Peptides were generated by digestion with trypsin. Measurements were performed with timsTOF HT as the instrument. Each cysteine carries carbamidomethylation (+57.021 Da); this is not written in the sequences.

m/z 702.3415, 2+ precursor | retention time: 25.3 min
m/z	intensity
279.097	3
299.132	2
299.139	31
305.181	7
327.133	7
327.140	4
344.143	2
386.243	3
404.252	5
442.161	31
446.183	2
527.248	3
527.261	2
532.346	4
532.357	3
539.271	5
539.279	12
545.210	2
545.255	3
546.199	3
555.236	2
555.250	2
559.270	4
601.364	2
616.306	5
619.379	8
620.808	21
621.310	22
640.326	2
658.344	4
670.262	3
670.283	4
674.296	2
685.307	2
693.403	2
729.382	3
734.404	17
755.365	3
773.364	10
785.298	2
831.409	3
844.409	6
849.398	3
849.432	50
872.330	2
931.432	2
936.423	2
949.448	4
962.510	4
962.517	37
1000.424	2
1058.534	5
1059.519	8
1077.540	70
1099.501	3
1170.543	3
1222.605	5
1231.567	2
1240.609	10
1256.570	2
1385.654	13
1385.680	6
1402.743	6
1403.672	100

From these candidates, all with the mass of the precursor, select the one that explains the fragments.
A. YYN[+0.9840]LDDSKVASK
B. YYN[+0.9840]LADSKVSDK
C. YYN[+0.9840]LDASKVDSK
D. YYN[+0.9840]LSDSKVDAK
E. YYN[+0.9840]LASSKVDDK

The answer is YYN[+0.9840]LDDSKVASK, option A. Per candidate, the matched b and y ions number 19 for A, 9 for B, 12 for C, 9 for D and 9 for E.

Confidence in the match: secure, 99%
Annotated peaks: 305.181 -> y3, 404.252 -> y4, 532.346 -> y5, 619.379 -> y6, 734.404 -> y7, 849.432 -> y8, 962.517 -> y9, 1077.540 -> y10, 539.271 -> y10²⁺, 1240.609 -> y11, 620.808 -> y11²⁺, 327.133 -> b2, 442.161 -> b3, 555.250 -> b4, 785.298 -> b6, 872.330 -> b7, 1000.424 -> b8, 1099.501 -> b9, 1170.543 -> b10, 386.243 -> y4-H2O, 601.364 -> y6-H2O, 831.409 -> y8-H2O, 1059.519 -> y10-H2O, 1222.605 -> y11-H2O, 299.139 -> a2, 527.248 -> a4, 1403.672 -> precursor, 279.097 -> int(YN[+0.9840]), 344.143 -> int(N[+0.9840]LD), 621.310 -> y11²⁺ isotope